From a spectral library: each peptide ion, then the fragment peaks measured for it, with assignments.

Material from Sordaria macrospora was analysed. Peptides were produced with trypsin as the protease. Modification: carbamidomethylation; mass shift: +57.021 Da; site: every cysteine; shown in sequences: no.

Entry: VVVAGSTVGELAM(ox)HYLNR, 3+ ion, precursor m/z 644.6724
136.07, 8
143.12, 11 "int VA-CO"
159.09, 18
171.11, 11 "int VA"
171.15, 100 "a2"
173.13, 4
175.12, 8 "y1"
199.14, 81 "b2"
210.09, 4
228.10, 8
228.13, 7 "int LN"
270.14, 3
270.18, 5 "int VVA"
281.12, 5
283.14, 7
289.16, 8 "y2"
297.16, 4
298.21, 17 "b3"
299.13, 7
299.17, 3
301.79, 3
301.84, 6
327.17, 6
380.19, 7
388.22, 4
398.20, 8
402.25, 10 "y3"
479.26, 3
565.31, 16 "y4"
578.80, 4
610.80, 3
659.83, 5 "y11++"
660.33, 10
702.37, 26 "y5"
710.85, 5
715.36, 4
750.38, 3 "y14-CH4SO++"
750.89, 11
754.37, 7
768.39, 4
782.38, 10 "y14++"
782.88, 23
785.40, 14 "y6-CH4SO"
785.89, 3
817.90, 5 "y15++"
818.40, 20
835.94, 10
849.41, 14 "y6"
856.44, 22 "y7-CH4SO"
867.44, 4 "y16++"
867.94, 23
920.45, 25 "y7"
969.53, 13 "y8-CH4SO"
973.40, 5
1033.52, 17 "y8"
1060.43, 7
1098.58, 5
1099.56, 4
1155.59, 43 "y10-CH4SO"
1162.55, 8 "y9"
1219.59, 60 "y10"
1254.64, 6
1318.65, 8 "y11"
1617.77, 5 "y15-NH3"
Confidence: almost certain

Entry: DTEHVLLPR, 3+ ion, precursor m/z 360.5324
84.04, 4 "imm. E-H2O"
84.08, 3
86.10, 86 "imm. L/I"
88.04, 41 "a1"
102.06, 2 "imm. E"
110.07, 26 "imm. H"
115.09, 2
120.08, 3
126.05, 6
129.07, 3
129.10, 3
140.08, 2
144.07, 27
158.09, 3 "y1-NH3"
171.08, 3
175.12, 29 "y1"
189.09, 22 "a2"
203.10, 2
209.14, 6 "int HV-CO"
215.14, 5
217.08, 5 "b2"
221.10, 10
237.13, 7 "int HV"
249.10, 23 "int EH-H2O"
250.08, 3
254.16, 4 "y2-H2O"
255.14, 16 "y2-NH3"
267.11, 17 "int EH"
272.17, 100 "y2"
325.17, 2
348.17, 8 "b6++"
350.14, 3 "int TEH-H2O"
366.18, 7 "int EHV"
368.16, 6 "int TEH"
378.14, 7
385.25, 41 "y3"
406.14, 3
419.17, 2
423.25, 5 "y7-H2O++"
432.26, 4 "y7++"
448.14, 6
455.19, 3 "a4"
461.25, 4
465.17, 7 "b4-H2O"
467.22, 2 "int TEHV"
477.21, 5
482.78, 4 "y8++"
483.18, 13 "b4"
498.34, 68 "y4"
505.21, 8
522.23, 4
547.21, 5
554.26, 3 "a5"
564.24, 5 "b5-H2O"
582.25, 13 "b5"
590.29, 3
597.41, 55 "y5"
618.29, 6
635.31, 2
651.37, 2
677.32, 3 "b6-H2O"
695.34, 5 "b6"
719.53, 10
734.46, 31 "y6"
Confidence: almost certain

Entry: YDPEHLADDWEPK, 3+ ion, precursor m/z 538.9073
116.07, 4
119.05, 6
120.08, 4
129.10, 14 "y1-H2O"
130.07, 5
136.08, 100 "imm. Y"
147.04, 4
147.11, 10 "y1"
159.09, 7 "imm. W"
199.11, 5
207.11, 11
223.16, 4 "int HL-CO"
226.15, 11 "y2-H2O"
233.09, 36
244.17, 63 "y2"
249.10, 3 "int EH-H2O"
251.10, 34 "a2"
251.15, 8 "int HL"
259.17, 4
267.11, 7 "int EH"
270.14, 4
272.16, 3
279.10, 19 "b2"
349.08, 7
355.20, 9 "y3-H2O"
364.16, 16 "int PEH"
408.19, 8
449.25, 4
455.26, 4
477.25, 6 "int PEHL"
512.32, 3
546.28, 8
548.28, 3 "int PEHLA"
552.24, 3
556.27, 7
559.29, 13 "y4"
625.78, 4
656.41, 9
657.82, 6
659.36, 12
663.31, 5 "int PEHLAD"
668.81, 3 "y11++"
669.31, 12
674.32, 5 "y5"
726.83, 3
730.31, 3
742.40, 4
778.34, 8
789.34, 6 "y6"
790.33, 5
806.40, 6
850.43, 9
860.38, 23 "y7"
867.36, 6
887.48, 8
964.41, 5
973.46, 15 "y8"
1093.47, 5
1094.46, 12
1110.53, 18 "y9"
1111.52, 8
1209.50, 3
1239.56, 4 "y10"
1427.73, 22
Confidence: almost certain

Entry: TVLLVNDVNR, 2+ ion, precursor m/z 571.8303
86.10, 23 "imm. L/I"
101.07, 4
126.44, 1
126.46, 1
128.11, 3
173.13, 100 "a2"
175.12, 8 "y1"
185.16, 3 "int VL-CO"
196.78, 2
199.18, 19 "int LL-CO"
201.12, 85 "b2"
213.16, 4 "int VL"
214.12, 1 "int VN"
227.17, 16 "int LL"
257.20, 4
269.19, 4
272.14, 3 "y2-NH3"
289.16, 5 "y2"
296.20, 5 "b3-H2O"
314.21, 37 "b3"
326.24, 2 "int VLL"
329.14, 4 "int VND"
371.20, 2 "y3-NH3"
388.23, 20 "y3"
399.30, 2 "a4"
409.28, 2 "b4-H2O"
427.29, 5 "b4"
503.26, 7 "y4"
600.27, 4 "y5-NH3"
617.30, 50 "y5"
620.23, 1
676.74, 1
699.34, 5 "y6-NH3"
716.37, 93 "y6"
812.41, 1
829.45, 60 "y7"
830.44, 2
925.51, 3 "y8-NH3"
942.54, 81 "y8"
Confidence: almost certain

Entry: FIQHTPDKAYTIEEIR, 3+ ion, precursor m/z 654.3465
136.07, 6 "imm. Y"
175.12, 13 "y1"
185.13, 2
187.14, 61 "int TI-CO"
198.52, 2
207.11, 2 "int AY-CO"
215.14, 34 "int TI"
233.16, 25 "a2"
235.11, 2 "int AY"
239.11, 6 "int HT"
249.10, 3
261.16, 5 "b2"
266.13, 4 "int QH"
286.18, 6
288.20, 13 "y2"
300.16, 2
303.21, 11
341.18, 2 "int PDK"
350.15, 3
367.17, 2 "int QHT"
383.19, 2
401.20, 9
417.24, 5 "y3"
454.25, 10
489.28, 6
498.28, 2 "a4"
511.77, 6
526.28, 2 "b4"
530.26, 2
546.29, 16 "y4"
561.81, 4 "y9++"
575.28, 2 "int PDKAY"
587.29, 6
590.33, 25
603.83, 2
605.30, 5
627.33, 9 "b5"
632.32, 3
645.34, 5
659.37, 17 "y5"
667.85, 3 "y11++"
703.41, 8
718.38, 6 "y12++"
760.42, 82 "y6"
761.41, 3
777.90, 5 "y13-H2O++"
833.41, 2
839.40, 2 "b7"
842.42, 5 "y14-NH3++"
850.94, 2 "y14++"
907.50, 38
923.48, 34 "y7"
994.52, 19 "y8"
1005.49, 2
1020.51, 2
1022.53, 36
1038.54, 4 "b9"
1075.56, 3
1093.56, 100
1122.61, 5 "y9"
1334.69, 17 "y11"
1335.68, 2
1435.75, 4 "y12"
1942.98, 5
Confidence: highly likely